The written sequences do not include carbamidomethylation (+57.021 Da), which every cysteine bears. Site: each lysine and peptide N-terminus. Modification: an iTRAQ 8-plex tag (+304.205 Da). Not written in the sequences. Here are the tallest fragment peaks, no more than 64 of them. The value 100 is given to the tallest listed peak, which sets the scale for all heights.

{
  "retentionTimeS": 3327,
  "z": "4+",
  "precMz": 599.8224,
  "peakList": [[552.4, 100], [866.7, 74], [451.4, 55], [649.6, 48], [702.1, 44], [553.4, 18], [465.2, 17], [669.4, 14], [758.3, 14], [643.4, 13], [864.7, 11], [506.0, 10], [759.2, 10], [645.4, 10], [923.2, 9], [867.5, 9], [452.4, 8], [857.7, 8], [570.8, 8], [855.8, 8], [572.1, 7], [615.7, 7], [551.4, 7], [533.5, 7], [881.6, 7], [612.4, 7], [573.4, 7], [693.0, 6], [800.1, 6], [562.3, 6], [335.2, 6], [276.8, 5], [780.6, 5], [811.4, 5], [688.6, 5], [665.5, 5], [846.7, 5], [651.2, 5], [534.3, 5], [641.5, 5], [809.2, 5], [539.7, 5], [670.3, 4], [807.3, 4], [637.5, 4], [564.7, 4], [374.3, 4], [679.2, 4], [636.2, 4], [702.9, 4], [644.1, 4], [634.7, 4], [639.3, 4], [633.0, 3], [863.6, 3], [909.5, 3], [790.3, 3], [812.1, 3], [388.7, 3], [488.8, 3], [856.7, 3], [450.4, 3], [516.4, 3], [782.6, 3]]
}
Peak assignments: no ion series assigned
Interpretation: no confident match
Observed mass: 2395.260 Da

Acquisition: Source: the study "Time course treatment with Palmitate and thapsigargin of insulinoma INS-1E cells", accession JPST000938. The sample analysed here came from Rattus rattus. Recorded for this sample: material: INS-1E insulinoma cells; strain: INS-1E. Proteins were proteolysed with trypsin. Peptides were fragmented with CID and the spectra were recorded on LTQ Orbitrap Velos. Fragments were measured at unit resolution, so match them within 0.5 m/z.